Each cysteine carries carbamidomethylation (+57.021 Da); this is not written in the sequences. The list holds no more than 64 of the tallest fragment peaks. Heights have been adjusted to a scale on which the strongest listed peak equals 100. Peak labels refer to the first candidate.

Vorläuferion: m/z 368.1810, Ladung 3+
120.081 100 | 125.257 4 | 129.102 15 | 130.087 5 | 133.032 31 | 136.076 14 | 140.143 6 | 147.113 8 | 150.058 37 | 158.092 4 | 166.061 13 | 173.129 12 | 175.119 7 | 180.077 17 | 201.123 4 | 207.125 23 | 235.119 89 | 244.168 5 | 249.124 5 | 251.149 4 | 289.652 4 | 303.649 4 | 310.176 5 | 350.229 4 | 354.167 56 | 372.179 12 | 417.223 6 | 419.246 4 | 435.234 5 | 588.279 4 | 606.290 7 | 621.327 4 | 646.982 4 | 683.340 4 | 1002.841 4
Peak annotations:
- y1, 150.06
- b2, 235.12
- b3, 372.18
- b5, 606.29
- b5++, 303.65
- b3-H2O, 354.17
- b5-H2O, 588.28
- a2, 207.13
- internal LS-CO, 173.13
- internal LS, 201.12
- internal HL, 251.15
- internal PHLS, 435.23
- imm. F, 120.08
Leading candidate: HPHPHLSFM
Certainty: 0.95
Elemental formula: C51H71N15O11S
Calculated mass: 1101.5178 Da
Error: +3.0 ppm
Intensity explained: 68%
From protein: Kappa-casein (CSN3, P02668)
Location: 119-127
Protein's organism: Bos taurus
Precursor neutral mass: 1101.521 Da
Specificity: one end was not made by the enzyme

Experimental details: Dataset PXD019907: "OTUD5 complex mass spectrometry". The sample was prepared from Homo sapiens. Sample details: strain: Hep3B; material: nuclear extract; genotype: stable Flag-OTUD5 overexpression; treatment: bait: Flag-OTUD5; medium: DMEM with 10% FBS; extract: anti-Flag M2 immunoprecipitation. Cleaved with trypsin. Mass spectrometer Q Exactive HF, fragmentation HCD.